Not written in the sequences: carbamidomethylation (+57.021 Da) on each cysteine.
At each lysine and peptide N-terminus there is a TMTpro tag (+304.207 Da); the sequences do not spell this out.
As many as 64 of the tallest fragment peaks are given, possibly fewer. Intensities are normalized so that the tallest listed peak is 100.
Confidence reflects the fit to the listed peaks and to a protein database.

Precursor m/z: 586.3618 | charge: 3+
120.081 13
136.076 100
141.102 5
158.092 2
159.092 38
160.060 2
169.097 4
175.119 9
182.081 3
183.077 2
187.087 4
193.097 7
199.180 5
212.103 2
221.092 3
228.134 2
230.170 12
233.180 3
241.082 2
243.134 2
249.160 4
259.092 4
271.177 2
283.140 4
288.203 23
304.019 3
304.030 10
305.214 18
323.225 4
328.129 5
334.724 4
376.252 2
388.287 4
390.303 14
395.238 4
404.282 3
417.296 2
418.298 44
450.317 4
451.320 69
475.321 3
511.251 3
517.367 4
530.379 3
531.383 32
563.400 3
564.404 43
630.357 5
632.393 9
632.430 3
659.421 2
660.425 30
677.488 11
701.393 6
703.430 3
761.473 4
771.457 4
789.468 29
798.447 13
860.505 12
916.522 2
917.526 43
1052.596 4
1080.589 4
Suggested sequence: ILEEAGYLIK
Reliability: 0.99
PTMs: only the fixed ones; Precursor mass error: +0.2 ppm; Explained intensity: 67%; Backbone bonds with an ion: 9 of 9; Precursor neutral mass: 1756.064 Da
Annotated peaks: immonium Y 136.076; y1 451.320; b1 418.298; y2 564.404; b6 917.526; b2 531.383; b3 660.425; b4 789.468; whole tag 305.214; a1 390.303; b5 860.505; y3 677.488; internal GY-CO 193.097; b7 1080.589; a4 761.473; a7 1052.596; b4-H2O 771.457; internal EE 259.092; a3 632.430; internal GY 221.092; internal EE-H2O 241.082; internal LE 243.134

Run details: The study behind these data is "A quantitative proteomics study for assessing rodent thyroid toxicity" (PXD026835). The sample was prepared from Rattus norvegicus. Experimental condition: strain: Wistar (RjHan:WI), male; material: liver; fraction: 1. The enzyme used for digestion was trypsin. MS instrument: Q Exactive HF | fragmentation: HCD.